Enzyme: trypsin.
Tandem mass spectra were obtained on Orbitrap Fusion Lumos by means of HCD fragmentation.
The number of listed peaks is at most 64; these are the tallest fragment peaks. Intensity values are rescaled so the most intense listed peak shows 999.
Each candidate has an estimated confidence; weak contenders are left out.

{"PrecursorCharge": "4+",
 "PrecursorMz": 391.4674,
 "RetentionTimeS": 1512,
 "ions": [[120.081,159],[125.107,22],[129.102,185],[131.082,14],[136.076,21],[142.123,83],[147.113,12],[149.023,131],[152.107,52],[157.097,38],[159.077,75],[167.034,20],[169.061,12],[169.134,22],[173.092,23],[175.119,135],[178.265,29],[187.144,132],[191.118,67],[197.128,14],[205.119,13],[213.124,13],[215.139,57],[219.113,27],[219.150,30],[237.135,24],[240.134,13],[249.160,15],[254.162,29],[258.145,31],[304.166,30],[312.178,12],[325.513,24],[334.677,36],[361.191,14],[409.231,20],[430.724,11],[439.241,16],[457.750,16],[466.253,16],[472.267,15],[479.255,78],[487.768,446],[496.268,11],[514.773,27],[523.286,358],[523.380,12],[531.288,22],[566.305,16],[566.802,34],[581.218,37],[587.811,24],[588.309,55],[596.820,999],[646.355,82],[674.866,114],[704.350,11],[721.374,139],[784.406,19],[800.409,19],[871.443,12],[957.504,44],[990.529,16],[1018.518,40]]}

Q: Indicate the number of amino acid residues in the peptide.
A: 15 amino acid residues.

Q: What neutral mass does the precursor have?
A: M = (m/z − 1.00728) × 4 = 1561.840 Da.

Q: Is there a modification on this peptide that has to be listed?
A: Negative.

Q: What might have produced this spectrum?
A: LTGVFAPRPSAGPHR
Match probability: 99%

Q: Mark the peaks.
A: Imm-F 120.081; internal GV-CO 129.102; internal TG-CO 131.082; internal GV 157.097; internal TG 159.077; y1 175.119; a2 187.144; internal FA-CO 191.118; b2-H2O 197.128; y3 2+ 205.119; b2 215.139; internal FA 219.113; internal TGV-H2O 240.134; internal PR 254.162; internal TGV 258.145; internal GVF 304.166; y2 312.178; y9 3+ 325.513; y7 2+ 361.191; y3 409.231; y8-NH3 2+ 430.724; y8 2+ 439.241; y4 466.253; internal FAPR 472.267; y9-NH3 2+ 479.255; y9 2+ 487.768; y10-NH3 2+ 514.773; y10 2+ 523.286; internal PRPSAG 566.305; y11-H2O 2+ 587.811; y11-NH3 2+ 588.309; y11 2+ 596.820; y12 2+ 646.355; y13 2+ 674.866; y7-NH3 704.350; y7 721.374; y9-NH3 957.504

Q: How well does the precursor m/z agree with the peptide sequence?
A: Against the calculated m/z of 391.4692, the error is -4.6 ppm.